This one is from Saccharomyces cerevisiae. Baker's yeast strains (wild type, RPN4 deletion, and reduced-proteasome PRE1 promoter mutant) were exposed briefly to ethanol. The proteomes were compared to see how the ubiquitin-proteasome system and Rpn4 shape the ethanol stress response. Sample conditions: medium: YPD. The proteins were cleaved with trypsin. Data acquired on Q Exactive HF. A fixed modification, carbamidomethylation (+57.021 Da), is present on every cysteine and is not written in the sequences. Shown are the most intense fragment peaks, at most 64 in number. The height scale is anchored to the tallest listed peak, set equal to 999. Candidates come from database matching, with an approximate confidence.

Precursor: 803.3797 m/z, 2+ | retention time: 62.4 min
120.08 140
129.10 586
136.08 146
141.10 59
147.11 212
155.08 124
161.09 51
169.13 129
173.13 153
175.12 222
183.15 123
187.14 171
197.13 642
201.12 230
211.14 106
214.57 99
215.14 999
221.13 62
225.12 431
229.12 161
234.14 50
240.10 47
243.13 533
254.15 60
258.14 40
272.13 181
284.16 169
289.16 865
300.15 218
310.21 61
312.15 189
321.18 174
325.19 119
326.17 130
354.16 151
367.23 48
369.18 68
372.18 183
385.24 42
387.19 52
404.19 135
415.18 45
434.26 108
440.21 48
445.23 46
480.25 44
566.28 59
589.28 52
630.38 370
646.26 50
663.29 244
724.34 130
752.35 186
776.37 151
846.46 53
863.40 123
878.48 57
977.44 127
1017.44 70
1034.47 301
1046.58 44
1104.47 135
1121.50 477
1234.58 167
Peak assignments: y1 at 175.12; y2 at 289.16; y3 at 404.19; y5 at 663.29; y6 at 776.37; y7 at 863.40; y8 at 977.44; y9 at 1034.47; y10 at 1121.50; y11 at 1234.58; b2 at 243.13; b3 at 372.18; y2-NH3 at 272.13; y5-NH3 at 646.26; y9-NH3 at 1017.44; y10-NH3 at 1104.47; b2-H2O at 225.12; b3-H2O at 354.16; a2 at 215.14; IS-CO internal at 173.13; IS internal at 201.12; ISG internal at 258.14; EISG internal at 387.19
Best candidate: ELEISGNSICVDNR (99%)
Elemental formula: C64H108N20O26S | Error: -1.0 ppm | Share of listed intensity explained: 53% | Bonds covered: 11 of 13 | From protein: Nucleotide exchange factor SIL1 (SIL1, Q08199) | Position in protein: 43-56 | Protein's organism: Saccharomyces cerevisiae | Precursor neutral mass: 1604.745 Da